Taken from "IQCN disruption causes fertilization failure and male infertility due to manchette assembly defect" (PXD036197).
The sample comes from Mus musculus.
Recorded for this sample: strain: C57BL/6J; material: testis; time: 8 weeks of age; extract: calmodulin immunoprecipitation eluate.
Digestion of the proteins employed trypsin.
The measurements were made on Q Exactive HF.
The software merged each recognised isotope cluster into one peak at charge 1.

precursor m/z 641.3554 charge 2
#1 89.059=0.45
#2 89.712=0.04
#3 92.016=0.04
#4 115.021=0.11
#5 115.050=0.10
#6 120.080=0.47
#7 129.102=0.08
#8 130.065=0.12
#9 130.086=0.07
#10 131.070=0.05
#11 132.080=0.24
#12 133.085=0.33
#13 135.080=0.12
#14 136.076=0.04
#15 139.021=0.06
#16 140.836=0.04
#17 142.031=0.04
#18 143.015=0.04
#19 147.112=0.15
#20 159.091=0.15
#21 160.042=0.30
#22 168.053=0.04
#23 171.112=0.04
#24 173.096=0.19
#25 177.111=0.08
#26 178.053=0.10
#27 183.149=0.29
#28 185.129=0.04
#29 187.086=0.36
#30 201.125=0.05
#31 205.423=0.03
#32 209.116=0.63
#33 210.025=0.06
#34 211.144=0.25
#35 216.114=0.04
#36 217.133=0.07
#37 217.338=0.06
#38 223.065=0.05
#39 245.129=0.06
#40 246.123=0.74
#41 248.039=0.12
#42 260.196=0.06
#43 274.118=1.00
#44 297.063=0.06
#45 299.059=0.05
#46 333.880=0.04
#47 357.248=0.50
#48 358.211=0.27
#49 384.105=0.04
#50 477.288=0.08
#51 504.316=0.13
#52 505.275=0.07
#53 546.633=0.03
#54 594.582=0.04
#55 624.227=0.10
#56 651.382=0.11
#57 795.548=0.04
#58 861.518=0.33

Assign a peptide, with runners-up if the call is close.
1. SWFPIFFPIK [0.99]

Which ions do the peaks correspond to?
147.112 y1; 260.196 y2; 357.248 y3; 504.316 y4; 651.382 y5; 861.518 y7; 274.118 b2; 129.102 y1-H2O; 130.086 y1-NH3; 246.123 a2; 358.211 int. FPI; 505.275 int. FPIF; 120.080 F immonium; 159.091 W immonium

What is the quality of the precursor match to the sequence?
m/z (calc) = 641.3552; error = +0.4 ppm.

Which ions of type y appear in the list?
y1, y2, y3, y4, y5 and y7.

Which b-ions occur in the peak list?
b2.